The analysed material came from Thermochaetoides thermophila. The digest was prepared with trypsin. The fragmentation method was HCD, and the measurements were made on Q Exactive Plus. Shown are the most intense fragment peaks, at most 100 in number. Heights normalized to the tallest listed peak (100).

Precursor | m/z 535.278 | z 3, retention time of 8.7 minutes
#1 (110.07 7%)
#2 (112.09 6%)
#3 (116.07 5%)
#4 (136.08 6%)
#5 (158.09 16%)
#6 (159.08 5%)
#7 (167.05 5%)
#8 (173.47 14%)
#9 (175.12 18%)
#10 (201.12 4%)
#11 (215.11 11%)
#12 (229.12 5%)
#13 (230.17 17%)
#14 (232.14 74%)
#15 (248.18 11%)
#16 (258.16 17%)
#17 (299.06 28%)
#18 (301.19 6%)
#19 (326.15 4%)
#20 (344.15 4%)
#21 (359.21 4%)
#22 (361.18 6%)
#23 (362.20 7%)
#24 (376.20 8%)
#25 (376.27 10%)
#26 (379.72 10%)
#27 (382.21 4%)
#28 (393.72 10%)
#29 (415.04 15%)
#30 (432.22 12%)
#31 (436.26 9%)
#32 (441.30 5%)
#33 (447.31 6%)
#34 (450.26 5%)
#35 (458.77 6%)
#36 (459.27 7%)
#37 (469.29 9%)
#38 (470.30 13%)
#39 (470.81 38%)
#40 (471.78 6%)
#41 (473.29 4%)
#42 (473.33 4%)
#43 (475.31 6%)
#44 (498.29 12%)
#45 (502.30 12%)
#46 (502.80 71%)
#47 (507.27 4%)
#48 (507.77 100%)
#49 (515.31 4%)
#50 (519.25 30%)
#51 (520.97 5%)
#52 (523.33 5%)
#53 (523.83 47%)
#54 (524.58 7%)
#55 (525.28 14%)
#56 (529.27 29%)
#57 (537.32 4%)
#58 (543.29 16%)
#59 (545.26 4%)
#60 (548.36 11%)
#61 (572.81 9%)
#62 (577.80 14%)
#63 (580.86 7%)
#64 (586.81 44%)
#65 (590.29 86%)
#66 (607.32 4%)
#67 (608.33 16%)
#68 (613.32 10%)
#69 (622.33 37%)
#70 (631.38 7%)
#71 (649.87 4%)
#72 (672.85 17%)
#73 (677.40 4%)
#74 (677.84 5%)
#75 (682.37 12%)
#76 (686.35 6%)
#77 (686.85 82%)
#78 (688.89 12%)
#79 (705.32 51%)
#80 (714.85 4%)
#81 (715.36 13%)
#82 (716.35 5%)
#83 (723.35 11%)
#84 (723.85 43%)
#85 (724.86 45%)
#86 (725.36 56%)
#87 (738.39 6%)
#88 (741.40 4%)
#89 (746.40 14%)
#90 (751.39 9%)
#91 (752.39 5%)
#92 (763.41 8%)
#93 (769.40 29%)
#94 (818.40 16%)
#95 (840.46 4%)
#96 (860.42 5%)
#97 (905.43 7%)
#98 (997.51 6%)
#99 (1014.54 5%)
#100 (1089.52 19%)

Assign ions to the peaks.
y(1) (175.12), y(2) (232.14), y(3) (361.18), y(4) (432.22), y(5) (519.25), y(6) (590.29), y(7) (705.32), y(8) (818.40), y(9) (905.43), y(11) (1089.52), y(11)²⁺ (545.26), b(1) (359.21), b(2) (515.31), b(2)²⁺ (258.16), b(5)²⁺ (393.72), b(6)²⁺ (450.26), b(7) (1014.54), b(7)²⁺ (507.77), b(8)²⁺ (543.29), b(9)²⁺ (586.81), b(10)²⁺ (622.33), b(11)²⁺ (686.85), b(12)²⁺ (715.36), y(1)-NH3 (158.09), y(2)-NH3 (215.11), y(3)-NH3 (344.15), b(2)-NH3 (498.29), b(4)-NH3 (682.37), b(5)-NH3 (769.40), b(7)-NH3 (997.51), b(9)-H2O²⁺ (577.80), b(10)-H2O²⁺ (613.32), b(11)-H2O²⁺ (677.84), precursor-H2O³⁺ (529.27), int(AS) (159.08), int(SL) (201.12), int(LD) (229.12), imm R-NH3 (112.09), cleaved tag (230.17)

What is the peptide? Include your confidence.
[TMT6plex]-ERPSSLDASAEGR
Estimated probability: 0.99

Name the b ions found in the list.
b1, b2, b5, b6, b7, b8, b9, b10, b11 and b12.

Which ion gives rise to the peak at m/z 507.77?
m/z: 507.77 | Ion: b(7)²⁺ | Description: the first 7 residues (ERPSSLD), charge 2+

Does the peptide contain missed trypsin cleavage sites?
The peptide contains none.

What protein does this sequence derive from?
Uncharacterized protein (CTHT_0073650, G0SHW9, Chaetomium thermophilum), residues 33 to 45.